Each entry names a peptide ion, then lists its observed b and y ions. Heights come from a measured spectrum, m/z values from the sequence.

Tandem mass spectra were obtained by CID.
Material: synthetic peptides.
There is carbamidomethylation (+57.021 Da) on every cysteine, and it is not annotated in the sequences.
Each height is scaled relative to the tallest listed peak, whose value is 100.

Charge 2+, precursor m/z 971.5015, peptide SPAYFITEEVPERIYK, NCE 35
310.1761 3 (y(2))
419.1925 4 (b(4))
423.2602 1 (y(3))
566.2609 8 (b(5))
579.3613 9 (y(4))
632.3326 1 (y(10)^2)
679.3450 12 (b(6))
688.8746 2 (y(11)^2)
708.4039 2 (y(5))
760.3750 6 (b(13)^2)
762.4089 9 (y(12)^2)
780.3926 4 (b(7))
805.4567 100 (y(6))
816.9171 3 (b(14)^2)
843.9405 17 (y(13)^2)
879.4590 14 (y(14)^2)
898.4487 4 (b(15)^2)
904.5251 27 (y(7))
909.4352 9 (b(8))
927.9855 8 (y(15)^2)
1033.5676 22 (y(8))
1038.4779 17 (b(9))
1137.5463 23 (b(10))
1162.6102 15 (y(9))
1263.6580 43 (y(10))
1363.6416 3 (b(12))
1376.7421 18 (y(11))
1519.7427 5 (b(13))
1523.8104 14 (y(12))
1632.8268 12 (b(14))
1686.8738 5 (y(13))
1757.9109 1 (y(14))
1795.8901 6 (b(15))

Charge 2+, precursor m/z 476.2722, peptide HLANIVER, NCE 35
175.1190 3 (y(1))
251.1503 49 (b(2))
304.1616 8 (y(2))
322.1874 2 (b(3))
403.2299 4 (y(3))
436.2303 1 (b(4))
516.3140 3 (y(4))
549.3143 3 (b(5))
630.3569 13 (y(5))
648.3828 2 (b(6))
701.3940 100 (y(6))
777.4254 4 (b(7))
814.4781 23 (y(7))

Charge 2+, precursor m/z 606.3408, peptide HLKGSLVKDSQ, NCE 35
234.1084 7 (y(2))
251.1503 51 (b(2))
345.1951 2 (y(6)^2)
349.1354 3 (y(3))
368.2292 1 (b(7)^2)
379.2452 9 (b(3))
417.2218 2 (y(8)^2)
432.2767 11 (b(8)^2)
436.2667 2 (b(4))
477.2303 27 (y(4))
481.2693 24 (y(9)^2)
489.7902 29 (b(9)^2)
523.2987 11 (b(5))
533.3062 66 (b(10)^2)
537.8113 24 (y(10)^2)
576.2988 18 (y(5))
636.3828 8 (b(6))
689.3828 6 (y(6))
735.4512 30 (b(7))
776.4149 6 (y(7))
833.4363 48 (y(8))
863.5461 15 (b(8))
961.5313 100 (y(9))
978.5731 12 (b(9))
1065.6051 39 (b(10))
1074.6154 8 (y(10))

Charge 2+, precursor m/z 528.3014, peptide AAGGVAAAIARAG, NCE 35
257.1244 3 (b(4))
303.1775 18 (y(3))
356.1928 19 (b(5))
374.2146 23 (y(4))
400.2429 1 (y(9)^2)
427.2299 13 (b(6))
455.2669 100 (b(11)^2)
457.2643 2 (y(11)^2)
487.2987 19 (y(5))
490.7854 49 (b(12)^2)
492.7829 5 (y(12)^2)
498.2671 13 (b(7))
558.3358 19 (y(6))
569.3042 13 (b(8))
629.3729 19 (y(7))
682.3882 19 (b(9))
700.4100 47 (y(8))
753.4254 18 (b(10))
799.4785 3 (y(9))
909.5265 10 (b(11))
913.5214 3 (y(11))

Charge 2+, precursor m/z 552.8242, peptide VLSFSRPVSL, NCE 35
213.1598 20 (b(2))
219.1339 6 (y(2))
300.1918 6 (b(3))
394.2267 2 (b(7)^2)
403.2320 2 (y(7)^2)
415.2551 18 (y(4))
443.7609 2 (b(8)^2)
447.2602 14 (b(4))
487.2769 33 (b(9)^2)
503.2900 6 (y(9)^2)
534.2922 18 (b(5))
571.3562 10 (y(5))
658.3882 27 (y(6))
690.3933 22 (b(6))
787.4461 2 (b(7))
805.4567 15 (y(7))
886.5145 16 (b(8))
892.4887 100 (y(8))
973.5466 4 (b(9))
1005.5728 2 (y(9))

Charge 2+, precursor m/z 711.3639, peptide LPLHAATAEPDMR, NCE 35
211.1441 1 (b(2))
302.1843 2 (b(6)^2)
306.1594 87 (y(2))
324.2282 5 (b(3))
352.7081 4 (b(7)^2)
359.6631 3 (y(6)^2)
388.2267 2 (b(8)^2)
410.1869 4 (y(7)^2)
452.7480 5 (b(9)^2)
461.2871 17 (b(4))
481.2240 5 (y(9)^2)
501.2744 10 (b(10)^2)
518.2391 41 (y(4))
532.3242 26 (b(5))
549.7535 45 (y(10)^2)
558.7878 3 (b(11)^2)
603.3613 28 (b(6))
606.2955 26 (y(11)^2)
624.3081 8 (b(12)^2)
647.2817 53 (y(5))
654.8219 40 (y(12)^2)
704.4090 13 (b(7))
718.3188 14 (y(6))
775.4461 16 (b(8))
819.3665 28 (y(7))
890.4036 58 (y(8))
904.4887 43 (b(9))
961.4407 53 (y(9))
1001.5414 10 (b(10))
1098.4996 21 (y(10))
1116.5684 100 (b(11))
1211.5837 10 (y(11))
1247.6089 5 (b(12))

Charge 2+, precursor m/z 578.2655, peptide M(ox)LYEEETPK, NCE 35
244.1656 12 (y(2))
261.1267 26 (b(2))
345.2133 12 (y(3))
424.1901 26 (b(3))
448.2058 3 (y(7)^2)
474.2558 8 (y(4))
553.2327 6 (b(4))
603.2985 19 (y(5))
682.2753 4 (b(5))
732.3410 51 (y(6))
811.3179 5 (b(6))
895.4044 100 (y(7))
912.3655 9 (b(7))
1008.4884 5 (y(8))
1009.4183 3 (b(8))

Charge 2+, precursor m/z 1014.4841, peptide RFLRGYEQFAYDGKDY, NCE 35
482.2245 1 (y(4))
634.8304 2 (b(10)^2)
716.3621 2 (b(11)^2)
773.8755 100 (b(12)^2)
793.4468 1 (b(6))
802.3862 1 (b(13)^2)
866.4337 6 (b(14)^2)
922.4894 3 (b(7))
923.9472 64 (b(15)^2)
978.4203 3 (y(8))
1546.7438 2 (b(12))

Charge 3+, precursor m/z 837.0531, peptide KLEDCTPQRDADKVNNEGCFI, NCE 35
279.1703 4 (y(2))
371.2289 4 (b(3))
422.6971 2 (b(7)^2)
439.2010 3 (y(3))
486.2558 28 (b(4))
564.7770 2 (b(9)^2)
598.2742 2 (y(10)^2)
622.2904 12 (b(10)^2)
625.2650 2 (y(5))
633.7928 2 (y(11)^2)
646.2865 3 (b(5))
657.8090 5 (b(11)^2)
691.3063 4 (y(12)^2)
715.3224 45 (b(12)^2)
739.3079 7 (y(6))
747.3342 8 (b(6))
769.3568 5 (y(13)^2)
779.3699 11 (b(13)^2)
828.9041 9 (b(14)^2)
844.3869 1 (b(7))
853.3509 7 (y(7))
881.9125 7 (y(15)^2)
885.9256 7 (b(15)^2)
932.4363 10 (y(16)^2)
942.9471 11 (b(16)^2)
952.4193 4 (y(8))
972.4455 2 (b(8))
1007.4684 20 (b(17)^2)
1012.4517 100 (y(17)^2)
1035.9791 8 (b(18)^2)
1069.9651 39 (y(18)^2)
1080.5143 20 (y(9))
1115.9944 11 (b(19)^2)
1128.5466 2 (b(9))
1134.4865 47 (y(19)^2)
1189.5286 9 (b(20)^2)
1191.0284 64 (y(20)^2)
1195.5413 3 (y(10))
1243.5736 1 (b(10))
1266.5784 7 (y(11))
1429.6376 2 (b(12))

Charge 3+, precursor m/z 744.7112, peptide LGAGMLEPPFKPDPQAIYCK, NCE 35
430.2119 5 (b(5))
440.2233 5 (y(7)^2)
470.2068 5 (y(3))
543.2960 5 (b(6))
546.2631 2 (y(9)^2)
610.3106 2 (y(10)^2)
654.3279 9 (y(5))
672.3385 15 (b(7))
677.3472 6 (b(13)^2)
683.8448 2 (y(11)^2)
732.3712 2 (y(12)^2)
780.8976 100 (y(13)^2)
782.3865 19 (y(6))
845.4189 29 (y(14)^2)
879.4393 12 (y(7))
881.9634 2 (b(17)^2)
901.9609 48 (y(15)^2)
967.4811 12 (y(16)^2)
995.9919 25 (y(17)^2)
1013.5125 2 (b(10))
1031.5105 9 (y(18)^2)
1060.0212 10 (y(19)^2)
1091.5190 7 (y(9))
1141.6074 1 (b(11))
1353.6871 1 (b(13))

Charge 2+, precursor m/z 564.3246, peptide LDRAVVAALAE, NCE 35
219.0975 18 (y(2))
327.7003 3 (b(6)^2)
332.1816 9 (y(3))
385.2194 2 (b(3))
398.7374 8 (b(8)^2)
403.2187 7 (y(4))
455.2794 38 (b(9)^2)
456.2565 15 (b(4))
474.2558 10 (y(5))
490.7980 100 (b(10)^2)
507.7826 1 (y(10)^2)
555.3250 18 (b(5))
573.3243 4 (y(6))
654.3933 14 (b(6))
672.3926 1 (y(7))
725.4304 12 (b(7))
796.4676 29 (b(8))
909.5516 56 (b(9))
980.5887 13 (b(10))

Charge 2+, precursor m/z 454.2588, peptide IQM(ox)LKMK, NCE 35
147.1128 3 (y(1))
242.1499 45 (b(2))
260.1698 1 (y(4)^2)
278.1533 4 (y(2))
333.6875 2 (y(5)^2)
381.2061 1 (b(6)^2)
389.1853 33 (b(3))
397.7168 25 (y(6)^2)
406.2483 3 (y(3))
502.2694 3 (b(4))
519.3323 5 (y(4))
630.3643 1 (b(5))
666.3677 100 (y(5))
761.4048 9 (b(6))
794.4263 7 (y(6))

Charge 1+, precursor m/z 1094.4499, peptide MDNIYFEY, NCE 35
311.1237 2 (y(2))
361.1176 3 (b(3))
458.1922 3 (y(3))
474.2017 6 (b(4))
621.2555 16 (y(4))
637.2650 26 (b(5))
734.3396 4 (y(5))
784.3334 31 (b(6))
848.3825 6 (y(6))
913.3760 100 (b(7))
963.4094 4 (y(7))

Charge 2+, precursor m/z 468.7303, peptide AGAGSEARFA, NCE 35
200.1030 16 (b(3))
237.1234 28 (y(2))
257.1244 13 (b(4))
340.6718 5 (y(6)^2)
344.1565 17 (b(5))
350.6723 7 (b(8)^2)
369.1825 4 (y(7)^2)
393.2245 29 (y(3))
404.7010 56 (y(8)^2)
424.2065 100 (b(9)^2)
433.2118 28 (y(9)^2)
464.2616 60 (y(4))
544.2361 10 (b(7))
593.3042 64 (y(5))
680.3362 42 (y(6))
700.3373 39 (b(8))
737.3577 56 (y(7))
808.3948 9 (y(8))
847.4057 3 (b(9))
865.4163 1 (y(9))